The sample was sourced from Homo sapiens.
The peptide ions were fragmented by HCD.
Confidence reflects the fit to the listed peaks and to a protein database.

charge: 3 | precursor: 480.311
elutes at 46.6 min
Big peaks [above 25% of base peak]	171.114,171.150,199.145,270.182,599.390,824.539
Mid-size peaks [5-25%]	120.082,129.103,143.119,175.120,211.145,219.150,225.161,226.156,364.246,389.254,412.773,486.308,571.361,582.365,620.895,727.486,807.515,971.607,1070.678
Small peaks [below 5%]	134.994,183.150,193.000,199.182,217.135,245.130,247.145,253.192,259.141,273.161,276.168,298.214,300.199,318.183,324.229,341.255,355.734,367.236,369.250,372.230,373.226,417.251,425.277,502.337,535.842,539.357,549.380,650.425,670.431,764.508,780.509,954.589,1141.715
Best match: VVVAVFPKPLITR
Posterior probability: 0.99
Could also be: -
Modifications: none
Calculated mass: 1437.9072 Da
Matched intensity: 91%
Protein match: Neuropilin-1 (NRP1, O14786)
Location: 390-402
Order not shown by the fragments: none
Explained peaks: y7 = 824.539, y5 = 599.390, a2 = 171.150, VA internal = 171.114, b2 = 199.145, VVA internal = 270.182, y8 = 971.607, PK internal = 226.156, imm. F = 120.082, y8++ = 486.308, VA-CO internal = 143.119, y6 = 727.486, y7++ = 412.773, y11++ = 620.895, VF-CO internal = 219.150, y10++ = 571.361, y3 = 389.254, y1 = 175.120, y9 = 1070.678, y6++ = 364.246, y7-NH3 = 807.515, PL internal = 211.145, y5-NH3 = 582.365, AVF internal = 318.183, PLI internal = 324.229, y9++ = 535.842, VF internal = 247.145, FPK internal = 373.226, FP-CO internal = 217.135, FP internal = 245.130, y5++ = 300.199, y3-NH3 = 372.230, PL-CO internal = 183.150, y4 = 502.337, b3 = 298.214, y10 = 1141.715, b4 = 369.250, y2 = 276.168, VAVF internal = 417.251, a4 = 341.255, PKPLI internal = 549.380, y2-NH3 = 259.141, y6-NH3++ = 355.734, PKPLIT internal = 650.425, PLIT internal = 425.277, y8-NH3 = 954.589, y12++ = 670.431